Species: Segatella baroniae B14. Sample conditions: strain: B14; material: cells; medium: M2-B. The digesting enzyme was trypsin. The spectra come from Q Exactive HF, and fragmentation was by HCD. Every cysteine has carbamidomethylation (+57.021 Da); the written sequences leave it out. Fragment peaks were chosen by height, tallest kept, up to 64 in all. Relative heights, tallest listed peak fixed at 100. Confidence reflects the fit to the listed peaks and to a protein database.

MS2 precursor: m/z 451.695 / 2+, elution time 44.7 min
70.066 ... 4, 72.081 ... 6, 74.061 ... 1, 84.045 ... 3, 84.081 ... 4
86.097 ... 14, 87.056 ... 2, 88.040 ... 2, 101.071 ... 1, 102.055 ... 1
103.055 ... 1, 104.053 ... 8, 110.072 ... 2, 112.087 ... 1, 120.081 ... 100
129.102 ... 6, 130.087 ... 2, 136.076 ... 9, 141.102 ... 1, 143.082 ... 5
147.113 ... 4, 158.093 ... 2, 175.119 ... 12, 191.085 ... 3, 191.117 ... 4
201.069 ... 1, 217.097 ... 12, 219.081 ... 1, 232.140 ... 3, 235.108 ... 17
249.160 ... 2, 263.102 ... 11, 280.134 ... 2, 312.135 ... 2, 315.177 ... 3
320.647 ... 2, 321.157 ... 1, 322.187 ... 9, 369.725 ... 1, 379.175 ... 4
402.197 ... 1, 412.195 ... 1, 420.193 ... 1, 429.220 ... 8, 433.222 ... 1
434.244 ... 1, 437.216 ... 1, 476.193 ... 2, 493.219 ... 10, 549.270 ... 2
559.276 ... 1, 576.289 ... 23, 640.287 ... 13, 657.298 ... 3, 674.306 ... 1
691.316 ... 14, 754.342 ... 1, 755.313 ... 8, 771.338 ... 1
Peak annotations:
imm. F 120.08
y5-CH4SO 576.29
a2 235.11
y6-CH4SO 691.32
y5 640.29
y1 175.12
b2 263.10
y4 493.22
y4-CH4SO 429.22
y6 755.31
imm. M 104.05
y3 379.18
y2 232.14
y3-CH4SO 315.18
y5 2+ 320.65
imm. D 88.04
y1-NH3 158.09
y4-NH3 476.19
imm. N 87.06
y5-NH3 2+ 312.14
imm. R-NH3 112.09
Candidates, best first: {"FDFNM(ox)GR": "99%"}
Modifications: oxidation on M5
Chemical formula: C39H55N11O12S
Monoisotopic mass: 901.3752 Da
Explained intensity: 68%
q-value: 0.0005
From protein: DUF6850 domain-containing protein (PBR_2885, D8DTC9)
Location: 102-108
Protein's organism: Segatella baroniae